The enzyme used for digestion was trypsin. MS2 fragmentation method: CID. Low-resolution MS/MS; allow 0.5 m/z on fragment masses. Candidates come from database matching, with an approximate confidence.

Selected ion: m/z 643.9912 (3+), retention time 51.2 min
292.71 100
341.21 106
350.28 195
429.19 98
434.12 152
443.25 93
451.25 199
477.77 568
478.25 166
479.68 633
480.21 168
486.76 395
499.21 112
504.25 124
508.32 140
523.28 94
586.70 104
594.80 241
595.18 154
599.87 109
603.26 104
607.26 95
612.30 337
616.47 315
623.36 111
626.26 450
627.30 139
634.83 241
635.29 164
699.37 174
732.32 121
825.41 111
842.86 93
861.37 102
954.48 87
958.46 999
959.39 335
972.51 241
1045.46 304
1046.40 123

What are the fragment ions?
958.46: y8
479.68: y8 2+
486.76: b6 2+
612.30: b3
959.39: y8 M+1
616.47: y10 2+
1045.46: y9
972.51: b6
350.28: b4 2+
699.37: b4
504.25: y4
1046.40: y9 M+1
732.32: y6
499.21: b2
599.87: b8 2+
603.26: y5
861.37: y7
607.26: y10-H2O 2+
523.28: y9 2+
443.25: b5 2+
842.86: b12 2+
954.48: b6-H2O

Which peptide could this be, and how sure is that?
[+304.2071]-HGISWSPEEVEEAR
P(correct): 0.99

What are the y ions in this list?
y4, y5, y6, y7, y8, y9 and y10.

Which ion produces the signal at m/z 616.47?
You are looking at y10 2+ at m/z 616.47, which corresponds to the last 10 residues (WSPEEVEEAR), charge 2+.